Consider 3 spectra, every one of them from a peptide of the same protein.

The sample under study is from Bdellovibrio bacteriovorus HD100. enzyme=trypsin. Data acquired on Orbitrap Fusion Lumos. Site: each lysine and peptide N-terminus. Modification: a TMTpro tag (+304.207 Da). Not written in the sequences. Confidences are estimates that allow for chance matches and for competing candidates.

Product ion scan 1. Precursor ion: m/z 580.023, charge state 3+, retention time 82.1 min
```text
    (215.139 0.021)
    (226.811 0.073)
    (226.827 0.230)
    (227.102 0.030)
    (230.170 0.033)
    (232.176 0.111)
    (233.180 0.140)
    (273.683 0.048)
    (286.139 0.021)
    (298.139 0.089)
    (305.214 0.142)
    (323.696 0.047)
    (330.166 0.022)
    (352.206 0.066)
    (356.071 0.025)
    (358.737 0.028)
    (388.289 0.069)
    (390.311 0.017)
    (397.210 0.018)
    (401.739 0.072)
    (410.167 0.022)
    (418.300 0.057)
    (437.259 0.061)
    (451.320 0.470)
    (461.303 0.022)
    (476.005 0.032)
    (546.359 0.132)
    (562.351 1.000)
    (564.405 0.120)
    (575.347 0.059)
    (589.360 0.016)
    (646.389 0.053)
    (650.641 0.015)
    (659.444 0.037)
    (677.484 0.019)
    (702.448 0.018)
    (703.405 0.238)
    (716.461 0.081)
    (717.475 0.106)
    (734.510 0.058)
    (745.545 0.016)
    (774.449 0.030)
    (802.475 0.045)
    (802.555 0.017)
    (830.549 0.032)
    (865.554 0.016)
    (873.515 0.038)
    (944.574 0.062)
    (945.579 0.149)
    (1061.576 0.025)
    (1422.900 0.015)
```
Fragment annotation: 451.320 is y1, 564.405 is y2, 677.484 is y3, 734.510 is y4, 865.554 is y5, 575.347 is b3, 646.389 is b4, 703.405 is b5, 802.475 is b6, 873.515 is b7, 1061.576 is b9, 305.214 is whole tag
ID: GNVAGVAMGLIK (prob. 0.99)

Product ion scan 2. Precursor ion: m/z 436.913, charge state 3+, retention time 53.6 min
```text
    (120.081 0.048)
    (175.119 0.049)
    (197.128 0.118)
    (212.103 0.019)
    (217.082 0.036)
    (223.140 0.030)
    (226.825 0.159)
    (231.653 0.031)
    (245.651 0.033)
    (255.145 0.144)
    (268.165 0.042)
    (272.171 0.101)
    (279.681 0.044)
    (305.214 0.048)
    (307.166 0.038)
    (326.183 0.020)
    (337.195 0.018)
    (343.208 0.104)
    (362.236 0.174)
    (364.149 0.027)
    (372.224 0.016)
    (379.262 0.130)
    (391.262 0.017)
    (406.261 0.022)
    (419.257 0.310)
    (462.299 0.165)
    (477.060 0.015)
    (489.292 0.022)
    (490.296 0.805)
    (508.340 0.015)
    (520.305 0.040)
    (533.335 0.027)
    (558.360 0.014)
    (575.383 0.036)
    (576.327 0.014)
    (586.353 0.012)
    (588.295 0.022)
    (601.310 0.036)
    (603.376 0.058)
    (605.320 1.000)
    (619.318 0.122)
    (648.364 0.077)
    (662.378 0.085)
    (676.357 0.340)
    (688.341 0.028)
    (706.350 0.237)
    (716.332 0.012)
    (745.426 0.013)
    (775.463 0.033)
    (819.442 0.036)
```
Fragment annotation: 175.119 is y1, 272.171 is y2, 343.208 is y3, 619.318 is y5, 706.350 is y6, 362.236 is b1, 490.296 is b2, 603.376 is b3, 255.145 is y2-NH3, 326.183 is y3-NH3, 601.310 is y5-H2O, 688.341 is y6-H2O, 586.353 is b3-NH3, 462.299 is a2, 575.383 is a3, 217.082 is int(SE), 364.149 is int(SEF), 120.081 is imm. F, 305.214 is whole tag
ID: GQISEFAPR (prob. 0.99)

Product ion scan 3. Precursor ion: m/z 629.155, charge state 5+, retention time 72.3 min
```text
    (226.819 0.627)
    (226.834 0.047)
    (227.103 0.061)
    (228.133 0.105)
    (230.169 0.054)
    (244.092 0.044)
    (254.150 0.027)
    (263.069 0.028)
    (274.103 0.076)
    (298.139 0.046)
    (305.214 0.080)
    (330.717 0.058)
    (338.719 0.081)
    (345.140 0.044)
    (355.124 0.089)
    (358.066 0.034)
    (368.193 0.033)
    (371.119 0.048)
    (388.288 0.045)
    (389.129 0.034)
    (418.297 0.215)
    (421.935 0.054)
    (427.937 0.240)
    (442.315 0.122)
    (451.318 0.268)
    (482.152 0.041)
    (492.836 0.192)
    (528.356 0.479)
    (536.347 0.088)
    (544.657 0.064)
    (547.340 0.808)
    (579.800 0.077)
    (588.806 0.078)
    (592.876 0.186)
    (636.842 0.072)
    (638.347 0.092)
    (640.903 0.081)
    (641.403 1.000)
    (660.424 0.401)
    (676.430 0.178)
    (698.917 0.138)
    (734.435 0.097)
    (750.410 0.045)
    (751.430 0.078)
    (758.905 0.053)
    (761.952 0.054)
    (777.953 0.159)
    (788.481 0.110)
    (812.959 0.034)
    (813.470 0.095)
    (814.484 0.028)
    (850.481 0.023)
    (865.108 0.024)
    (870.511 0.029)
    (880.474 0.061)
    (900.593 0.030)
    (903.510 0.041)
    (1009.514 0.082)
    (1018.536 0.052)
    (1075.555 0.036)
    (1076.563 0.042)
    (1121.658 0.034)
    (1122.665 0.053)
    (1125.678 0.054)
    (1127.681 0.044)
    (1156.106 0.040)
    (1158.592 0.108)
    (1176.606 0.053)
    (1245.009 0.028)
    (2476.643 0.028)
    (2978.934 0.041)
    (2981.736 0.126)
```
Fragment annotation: 451.318 is y1, 442.315 is y2^2, 492.836 is y3^2, 528.356 is y4^2, 592.876 is y5^2, 641.403 is y6^2, 427.937 is y6^3, 698.917 is y7^2, 734.435 is y8^2, 777.953 is y9^2, 813.470 is y10^2, 418.297 is b1, 547.340 is b2, 660.424 is b3, 788.481 is b4, 903.510 is b5, 1018.536 is b6, 1075.555 is b7, 1176.606 is b8, 1158.592 is b8-H2O, 227.103 is int(PE), 228.133 is int(IN), 244.092 is int(QD), 274.103 is int(DGT), 298.139 is int(PEA), 345.140 is int(ASAD), 389.129 is int(DDGT), 305.214 is whole tag, 1076.563 is b7+i
ID: IEIQDDGTINIASADPEATKK (prob. 0.99)

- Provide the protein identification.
  Polyribonucleotide nucleotidyltransferase (pnp, Q6MMS2).

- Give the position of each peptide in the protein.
  GNVAGVAMGLIK (462-473), GQISEFAPR (549-557), IEIQDDGTINIASADPEATKK (590-610).

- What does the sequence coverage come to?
  The covered part amounts to 42 of 697 residues (6%).